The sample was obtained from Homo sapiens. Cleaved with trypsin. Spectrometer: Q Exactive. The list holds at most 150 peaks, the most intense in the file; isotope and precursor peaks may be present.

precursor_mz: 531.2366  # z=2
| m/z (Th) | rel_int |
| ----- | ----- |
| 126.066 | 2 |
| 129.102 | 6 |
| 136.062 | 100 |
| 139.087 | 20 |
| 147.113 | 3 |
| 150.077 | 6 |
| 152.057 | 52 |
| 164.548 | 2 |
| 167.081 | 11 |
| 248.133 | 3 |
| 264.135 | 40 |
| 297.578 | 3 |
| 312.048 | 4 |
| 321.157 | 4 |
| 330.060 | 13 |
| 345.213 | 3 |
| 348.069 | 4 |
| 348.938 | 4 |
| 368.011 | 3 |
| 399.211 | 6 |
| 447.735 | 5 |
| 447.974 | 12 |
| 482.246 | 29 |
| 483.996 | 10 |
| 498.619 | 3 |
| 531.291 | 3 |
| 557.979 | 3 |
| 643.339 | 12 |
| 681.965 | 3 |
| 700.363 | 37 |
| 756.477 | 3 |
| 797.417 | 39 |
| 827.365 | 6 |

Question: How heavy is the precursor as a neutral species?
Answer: Neutral mass: 1060.459 Da; formula: (m/z − 1.00728) × 2.

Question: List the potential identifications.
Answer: S(ph)PPGPAGSSPK
Conf.: 99%

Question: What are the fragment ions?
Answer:
| m/z | ion |
|---|---|
| 129.102 | y1-18 |
| 147.113 | y1 |
| 167.081 | b2-98 |
| 264.135 | b3-98 |
| 321.157 | b4-98 |
| 399.211 | y9^2 |
| 447.735 | y10^2 |
| 482.246 | parent-98^2 |
| 643.339 | y7 |
| 700.363 | y8 |
| 797.417 | y9 |

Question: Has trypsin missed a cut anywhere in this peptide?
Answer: Count: 0.

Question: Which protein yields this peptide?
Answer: Zinc finger protein 408 (ZNF408, Q9H9D4), residues 338 to 348.